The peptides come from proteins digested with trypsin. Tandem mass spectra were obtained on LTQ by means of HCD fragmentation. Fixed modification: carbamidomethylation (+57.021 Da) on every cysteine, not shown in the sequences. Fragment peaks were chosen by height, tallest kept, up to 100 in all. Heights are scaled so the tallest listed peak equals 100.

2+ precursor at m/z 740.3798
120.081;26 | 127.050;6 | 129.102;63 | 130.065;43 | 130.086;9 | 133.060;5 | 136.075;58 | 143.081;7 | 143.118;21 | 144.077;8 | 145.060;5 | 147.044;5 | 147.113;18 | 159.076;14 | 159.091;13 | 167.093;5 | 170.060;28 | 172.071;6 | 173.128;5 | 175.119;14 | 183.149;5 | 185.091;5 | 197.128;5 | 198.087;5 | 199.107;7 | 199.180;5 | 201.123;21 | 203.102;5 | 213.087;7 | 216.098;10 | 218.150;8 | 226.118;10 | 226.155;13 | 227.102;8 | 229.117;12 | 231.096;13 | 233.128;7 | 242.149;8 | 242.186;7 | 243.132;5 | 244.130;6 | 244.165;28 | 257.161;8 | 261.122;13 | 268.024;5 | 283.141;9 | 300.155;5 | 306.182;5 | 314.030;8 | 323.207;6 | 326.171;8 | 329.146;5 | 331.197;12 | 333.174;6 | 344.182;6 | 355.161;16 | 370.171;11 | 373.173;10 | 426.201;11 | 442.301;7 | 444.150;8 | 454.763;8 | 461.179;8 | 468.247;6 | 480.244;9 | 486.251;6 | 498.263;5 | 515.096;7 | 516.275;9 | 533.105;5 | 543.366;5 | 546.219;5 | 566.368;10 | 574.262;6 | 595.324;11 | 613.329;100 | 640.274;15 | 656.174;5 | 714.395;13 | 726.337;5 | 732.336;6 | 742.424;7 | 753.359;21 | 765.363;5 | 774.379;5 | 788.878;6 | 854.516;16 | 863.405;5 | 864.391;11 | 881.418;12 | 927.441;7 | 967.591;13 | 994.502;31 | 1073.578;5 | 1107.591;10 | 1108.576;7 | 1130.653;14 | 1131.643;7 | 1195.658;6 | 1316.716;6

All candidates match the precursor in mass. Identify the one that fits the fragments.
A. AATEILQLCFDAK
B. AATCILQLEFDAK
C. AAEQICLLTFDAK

Option A, AATEILQLCFDAK. How many b and y ions match? 13 for A, 6 for B and 5 for C.

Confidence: 0.99
Ions assigned: 120.08: F immonium, 129.10: y1-18, 130.09: y1-17, 143.08: b2, 147.11: y1, 201.12: y2-17, 218.15: y2, 226.12: b3-18, 244.13: b3, 326.17: internal TEI-18, 333.17: y3, 344.18: internal TEI, 355.16: b4-18, 373.17: b4, 468.25: b5-18, 480.24: y4, 486.25: b5, 640.27: y5, 753.36: y6, 863.41: y7-18, 864.39: y7-17, 881.42: y7, 994.50: y8, 1107.59: y9